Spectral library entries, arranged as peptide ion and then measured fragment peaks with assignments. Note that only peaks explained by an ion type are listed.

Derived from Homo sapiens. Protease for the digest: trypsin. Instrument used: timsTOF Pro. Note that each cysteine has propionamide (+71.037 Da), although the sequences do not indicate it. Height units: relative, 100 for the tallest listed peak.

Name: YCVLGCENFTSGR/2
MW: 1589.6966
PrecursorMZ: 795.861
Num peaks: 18
310.123 41 a2
332.161 43 y6-H2O++
338.118 44 b2
420.223 18 y4
437.186 47 b3
522.274 7 a4
550.267 12 b4
567.285 10 y5
589.285 6 b5-H2O
627.300 6 y11++
681.330 19 y6
714.332 5 y12++
810.373 20 y7
984.422 36 y8
1024.425 5 b8
1041.440 100 y9
1154.522 86 y10
1253.591 27 y11
Match confidence: very strong

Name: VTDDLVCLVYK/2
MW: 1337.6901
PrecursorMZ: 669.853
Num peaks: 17
298.141 5 b3-H2O
310.177 21 y2
332.110 21 int TDD
387.207 13 int LVC
409.245 10 y3
431.181 13 b4
445.193 12 int TDDL
522.329 13 y4
544.264 13 b5
625.321 10 b6-H2O
643.331 7 b6
696.373 100 y5
795.442 48 y6
908.524 7 y7
1023.554 13 y8
1138.583 56 y9
1239.620 10 y10
Match confidence: very strong

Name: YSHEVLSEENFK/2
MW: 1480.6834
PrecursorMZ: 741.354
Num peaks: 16
366.174 13 int HEV
388.161 38 b3
391.198 15 y3-NH3
517.206 39 b4
588.278 13 a5
616.270 67 b5
616.301 100 y10++
659.814 21 y11++
660.320 21 y11++ isotope
666.309 53 y5
729.356 14 b6
732.340 35 parent-H2O++
753.344 13 y6
866.427 66 y7
965.485 47 y8
1094.528 49 y9
Match confidence: very strong

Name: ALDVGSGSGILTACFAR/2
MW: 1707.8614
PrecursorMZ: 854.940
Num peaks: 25
300.156 100 b3
359.158 11 int DVGS
371.228 43 a4
393.229 11 y3
399.227 30 b4
456.249 25 b5
525.266 16 b6-H2O
567.277 12 y4
582.295 13 b7-H2O
600.298 21 b7
638.308 61 y5
646.818 11 y13-H2O++
647.326 16 y13-NH3++
687.323 11 b8
726.331 10 b9-H2O
739.358 76 y6
744.354 18 b9
852.443 71 y7
965.513 12 y8
1022.549 39 y9
1109.571 10 y10
1166.606 24 y11
1253.620 23 y12
1292.644 9 y13-H2O
1310.649 78 y13
Match confidence: very strong

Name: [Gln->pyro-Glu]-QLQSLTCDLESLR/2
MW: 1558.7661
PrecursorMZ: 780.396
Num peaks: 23
288.202 4 y2
353.183 30 b3
375.236 24 y3
412.218 6 a4
422.205 67 b4-H2O
440.216 42 b4
504.278 19 y4
525.300 5 a5
535.288 16 b5-H2O
553.299 16 b5
617.363 30 y5
636.332 9 b6-H2O
637.323 7 b6-NH3
654.347 31 b6
659.822 4 y11-NH3++
732.383 23 y6
771.386 8 parent-H2O++
771.884 13 parent-NH3++
906.435 47 y7
1007.482 100 y8
1120.563 18 y9
1189.585 4 y10-H2O
1207.603 16 y10
Match confidence: very strong